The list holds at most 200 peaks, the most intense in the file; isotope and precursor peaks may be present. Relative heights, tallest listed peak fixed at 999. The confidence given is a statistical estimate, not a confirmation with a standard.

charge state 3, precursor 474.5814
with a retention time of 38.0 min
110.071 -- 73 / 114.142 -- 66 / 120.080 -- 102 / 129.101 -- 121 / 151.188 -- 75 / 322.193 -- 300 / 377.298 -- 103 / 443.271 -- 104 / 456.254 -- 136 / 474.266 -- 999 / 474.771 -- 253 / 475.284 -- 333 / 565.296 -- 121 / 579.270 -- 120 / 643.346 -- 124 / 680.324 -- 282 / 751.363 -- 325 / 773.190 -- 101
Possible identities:
- KKADEVADTMVSK, probability 0.90
PTMs: none; Molecular formula: C59H104N16O22S; Cleavages seen: 4 of 12; Neutral mass: 1420.722 Da
Labelled peaks: y5 at 565.296; y6 at 680.324; y7 at 751.363; b2++ at 129.101

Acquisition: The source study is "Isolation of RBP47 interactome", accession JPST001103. Taxonomy: Arabidopsis thaliana. Sample details: material: leaf; extract: anti-GFP immunoprecipitate, on-bead tryptic digest. The peptides come from proteins digested with trypsin. The experiment used LTQ Orbitrap as its mass spectrometer.